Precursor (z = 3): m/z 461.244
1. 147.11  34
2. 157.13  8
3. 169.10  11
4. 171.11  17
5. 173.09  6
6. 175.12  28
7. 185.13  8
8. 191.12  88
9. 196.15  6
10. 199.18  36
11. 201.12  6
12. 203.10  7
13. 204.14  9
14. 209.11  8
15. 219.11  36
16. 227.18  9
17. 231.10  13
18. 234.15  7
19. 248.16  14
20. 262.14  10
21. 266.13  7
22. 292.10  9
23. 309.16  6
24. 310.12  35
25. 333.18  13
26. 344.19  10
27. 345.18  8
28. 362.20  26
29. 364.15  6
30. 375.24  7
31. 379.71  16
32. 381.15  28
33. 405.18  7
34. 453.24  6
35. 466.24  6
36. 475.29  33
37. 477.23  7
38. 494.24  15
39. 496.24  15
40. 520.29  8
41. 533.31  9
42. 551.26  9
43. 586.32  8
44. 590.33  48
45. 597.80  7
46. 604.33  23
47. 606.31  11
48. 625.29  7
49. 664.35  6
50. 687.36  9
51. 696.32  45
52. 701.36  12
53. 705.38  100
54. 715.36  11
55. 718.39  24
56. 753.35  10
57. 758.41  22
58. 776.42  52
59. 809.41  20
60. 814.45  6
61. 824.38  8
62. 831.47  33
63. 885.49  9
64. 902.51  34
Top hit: AVDGHALQGASSIR
Reliability: 0.99
PTMs: none | Calculated monoisotopic mass: 1380.7110 Da | Organism: Bombyx mori | Residues whose order the peaks leave open: A1-V2, D3-G4, A10-S11, S12-I13
Ions assigned:
1. 147.11  34 none
2. 157.13  8 none
3. 169.10  11 none
4. 171.11  17 b2
5. 173.09  6 none
6. 175.12  28 y1
7. 185.13  8 none
8. 191.12  88 none
9. 196.15  6 none
10. 199.18  36 none
11. 201.12  6 none
12. 203.10  7 none
13. 204.14  9 none
14. 209.11  8 none
15. 219.11  36 none
16. 227.18  9 none
17. 231.10  13 none
18. 234.15  7 none
19. 248.16  14 none
20. 262.14  10 none
21. 266.13  7 internal GHA
22. 292.10  9 none
23. 309.16  6 none
24. 310.12  35 internal DGH
25. 333.18  13 none
26. 344.19  10 none
27. 345.18  8 none
28. 362.20  26 none
29. 364.15  6 none
30. 375.24  7 y3
31. 379.71  16 none
32. 381.15  28 internal DGHA
33. 405.18  7 none
34. 453.24  6 none
35. 466.24  6 none
36. 475.29  33 none
37. 477.23  7 none
38. 494.24  15 none
39. 496.24  15 none
40. 520.29  8 y10++
41. 533.31  9 y5
42. 551.26  9 b6
43. 586.32  8 none
44. 590.33  48 y6
45. 597.80  7 y12-NH3++
46. 604.33  23 none
47. 606.31  11 y12++
48. 625.29  7 none
49. 664.35  6 b7
50. 687.36  9 none
51. 696.32  45 none
52. 701.36  12 y7-NH3
53. 705.38  100 none
54. 715.36  11 none
55. 718.39  24 y7
56. 753.35  10 none
57. 758.41  22 none
58. 776.42  52 none
59. 809.41  20 none
60. 814.45  6 y8-NH3
61. 824.38  8 none
62. 831.47  33 y8
63. 885.49  9 y9-NH3
64. 902.51  34 y9
Probably mixed in: ILAEYADK, 2+, precursor 461.75. Ions: 147.11 (y1) | 227.18 (b2) | 262.14 (y2) | 333.18 (y3) | 496.24 (y4) | 625.29 (y5) | 696.32 (y6) | 809.41 (y7)

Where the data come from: The sample comes from Bombyx mori. Cleaved with trypsin. The mass spectrometer used was Orbitrap Exploris 480, with HCD as the fragmentation method.